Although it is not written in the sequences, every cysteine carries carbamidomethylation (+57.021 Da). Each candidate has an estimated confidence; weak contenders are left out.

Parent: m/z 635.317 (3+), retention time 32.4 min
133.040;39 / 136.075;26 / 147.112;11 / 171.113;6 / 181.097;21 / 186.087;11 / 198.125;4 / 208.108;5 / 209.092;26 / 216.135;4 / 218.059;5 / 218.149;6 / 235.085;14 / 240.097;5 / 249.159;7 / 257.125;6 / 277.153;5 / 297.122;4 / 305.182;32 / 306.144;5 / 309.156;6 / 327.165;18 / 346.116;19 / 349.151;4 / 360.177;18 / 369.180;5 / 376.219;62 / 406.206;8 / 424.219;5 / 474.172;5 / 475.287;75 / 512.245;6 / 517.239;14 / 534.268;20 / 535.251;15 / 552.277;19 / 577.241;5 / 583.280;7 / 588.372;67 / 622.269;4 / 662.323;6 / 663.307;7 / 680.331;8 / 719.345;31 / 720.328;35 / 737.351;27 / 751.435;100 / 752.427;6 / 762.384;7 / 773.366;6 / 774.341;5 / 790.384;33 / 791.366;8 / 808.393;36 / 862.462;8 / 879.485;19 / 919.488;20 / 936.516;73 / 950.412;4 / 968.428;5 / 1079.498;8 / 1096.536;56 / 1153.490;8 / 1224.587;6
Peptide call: QPPTQQGACGQYIVASAK - secure
PTMs: only the fixed ones
Chemical formula: C81H130N24O27S
Theoretical neutral mass: 1902.9258 Da
Matched intensity: 85%
Backbone bonds with an ion: 14 of 17
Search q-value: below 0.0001
Species: Sordaria macrospora
Measured neutral mass: 1902.929 Da
Stretches of unproven order: Q1-T4
Matched peaks:
147.112  y1
218.149  y2
305.182  y3
376.219  y4
475.287  y5
588.372  y6
751.435  y7
879.485  y8
936.516  y9
1096.536  y10
1224.587  y12
424.219  b4
552.277  b5
680.331  b6
737.351  b7
808.393  b8
968.428  b9
1153.490  b11
862.462  y8-NH3
919.488  y9-NH3
208.108  b2-H2O
209.092  b2-NH3
306.144  b3-NH3
406.206  b4-H2O
534.268  b5-H2O
535.251  b5-NH3
662.323  b6-H2O
663.307  b6-NH3
719.345  b7-H2O
720.328  b7-NH3
790.384  b8-H2O
791.366  b8-NH3
950.412  b9-H2O
198.125  a2
171.113  int VA
186.087  int QG
218.059  int CG
249.159  int YI-CO
257.125  int QQ
277.153  int YI
309.156  int PTQ-H2O
327.165  int PTQ
346.116  int CGQ
349.151  int GQY
512.245  int PTQQG
583.280  int PTQQGA
136.075  immonium Y

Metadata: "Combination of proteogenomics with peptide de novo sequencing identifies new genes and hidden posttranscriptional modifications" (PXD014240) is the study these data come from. Taxon: Sordaria macrospora. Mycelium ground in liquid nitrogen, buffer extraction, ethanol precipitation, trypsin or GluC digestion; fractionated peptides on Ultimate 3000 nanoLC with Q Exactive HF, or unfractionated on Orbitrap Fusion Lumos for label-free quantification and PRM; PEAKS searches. Experimental condition: strain: R19027 (wild type); genotype: wild type; genome: PRJNA391581; material: mycelium; time: 7 days; medium: BMM liquid medium; method: trypsin digestion, pH 8. The peptides come from proteins digested with trypsin.